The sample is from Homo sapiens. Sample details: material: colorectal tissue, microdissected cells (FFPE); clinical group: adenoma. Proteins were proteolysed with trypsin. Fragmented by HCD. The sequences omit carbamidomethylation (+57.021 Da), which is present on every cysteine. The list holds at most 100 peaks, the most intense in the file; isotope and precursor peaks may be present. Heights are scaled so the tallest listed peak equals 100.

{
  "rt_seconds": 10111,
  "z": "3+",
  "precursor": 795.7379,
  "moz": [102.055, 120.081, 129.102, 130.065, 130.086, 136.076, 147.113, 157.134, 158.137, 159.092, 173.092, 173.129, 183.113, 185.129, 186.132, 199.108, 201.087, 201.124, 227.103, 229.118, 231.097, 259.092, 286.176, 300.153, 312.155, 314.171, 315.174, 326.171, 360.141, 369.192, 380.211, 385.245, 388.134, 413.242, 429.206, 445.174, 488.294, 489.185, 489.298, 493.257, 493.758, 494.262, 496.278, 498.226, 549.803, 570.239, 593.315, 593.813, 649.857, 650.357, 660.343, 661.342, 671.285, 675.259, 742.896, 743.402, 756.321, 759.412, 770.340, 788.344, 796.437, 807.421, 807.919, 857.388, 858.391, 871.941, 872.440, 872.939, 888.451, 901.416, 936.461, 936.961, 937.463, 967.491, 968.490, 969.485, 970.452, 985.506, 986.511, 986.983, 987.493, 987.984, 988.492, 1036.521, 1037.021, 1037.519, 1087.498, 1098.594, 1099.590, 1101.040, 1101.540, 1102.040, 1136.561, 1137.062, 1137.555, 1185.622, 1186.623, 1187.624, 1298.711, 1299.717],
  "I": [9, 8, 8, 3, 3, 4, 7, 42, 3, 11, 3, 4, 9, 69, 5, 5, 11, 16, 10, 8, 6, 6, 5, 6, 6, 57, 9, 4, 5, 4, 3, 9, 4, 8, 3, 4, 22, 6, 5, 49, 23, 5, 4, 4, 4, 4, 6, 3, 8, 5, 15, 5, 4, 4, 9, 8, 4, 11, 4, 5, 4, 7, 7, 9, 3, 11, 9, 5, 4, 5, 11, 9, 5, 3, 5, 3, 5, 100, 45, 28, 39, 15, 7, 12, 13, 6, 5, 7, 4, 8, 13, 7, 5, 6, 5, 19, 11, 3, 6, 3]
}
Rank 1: LAEVTEEEWLSIPEVGDARNK
Estimated confidence: 99%
Not ruled out: none in contention
Modified residues: none
Error: +2.5 ppm
Cleavages seen: 17 of 20
Protein: Pre-mRNA-processing factor 6 (PRPF6, O94906)
Organism: Homo sapiens
Neutral mass: 2384.192 Da
Stretches of unproven order: G16-D17, A18-N20
Assignments:
* 102.055 = immonium E
* 129.102 = y_1-H2O
* 130.086 = y_1-NH3
* 147.113 = y_1
* 157.134 = a_2
* 158.137 = a_2 isotope
* 159.092 = immonium W
* 173.092 = internal AE-CO
* 173.129 = internal VT-CO
* 183.113 = internal VT-H2O
* 185.129 = b_2
* 186.132 = b_2 isotope
* 199.108 = internal PE-CO
* 201.087 = internal AE
* 201.124 = internal VT
* 227.103 = internal PE
* 229.118 = internal EV
* 231.097 = internal TE
* 259.092 = internal EE
* 286.176 = a_3
* 300.153 = internal AEV
* 314.171 = b_3
* 315.174 = b_3 isotope
* 326.171 = internal PEV
* 360.141 = internal TEE
* 380.211 = y_7++
* 385.245 = a_4
* 388.134 = internal EEE
* 413.242 = b_4
* 445.174 = internal EEW
* 488.294 = y_4
* 489.185 = internal TEEE
* 489.298 = y_4 isotope
* 493.257 = y_9++
* 493.758 = y_9++ isotope
* 494.262 = y_9++ 2nd isotope
* 496.278 = b_5-H2O
* 549.803 = y_10++
* 593.315 = y_11++
* 593.813 = y_11++ isotope
* 649.857 = y_12++
* 650.357 = y_12++ isotope
* 660.343 = y_6
* 661.342 = y_6 isotope
* 742.896 = y_13++
* 743.402 = y_13++ isotope
* 759.412 = y_7
* 807.421 = y_14++
* 807.919 = y_14++ isotope
* 871.941 = y_15++
* 872.440 = y_15++ isotope
* 872.939 = y_15++ 2nd isotope
* 888.451 = y_8
* 901.416 = b_8
* 936.461 = y_16++
* 936.961 = y_16++ isotope
* 937.463 = y_16++ 2nd isotope
* 967.491 = y_9-H2O
* 985.506 = y_9
* 986.511 = y_9 isotope
* 986.983 = y_17++
* 987.493 = y_17++ isotope
* 1036.521 = y_18++
* 1037.021 = y_18++ isotope
* 1037.519 = y_18++ 2nd isotope
* 1087.498 = b_9
* 1098.594 = y_10
* 1099.590 = y_10 isotope
* 1101.040 = y_19++
* 1101.540 = y_19++ isotope
* 1102.040 = y_19++ 2nd isotope
* 1136.561 = y_20++
* 1137.062 = y_20++ isotope
* 1137.555 = y_20++ 2nd isotope
* 1185.622 = y_11
* 1186.623 = y_11 isotope
* 1187.624 = y_11 2nd isotope
* 1298.711 = y_12
* 1299.717 = y_12 isotope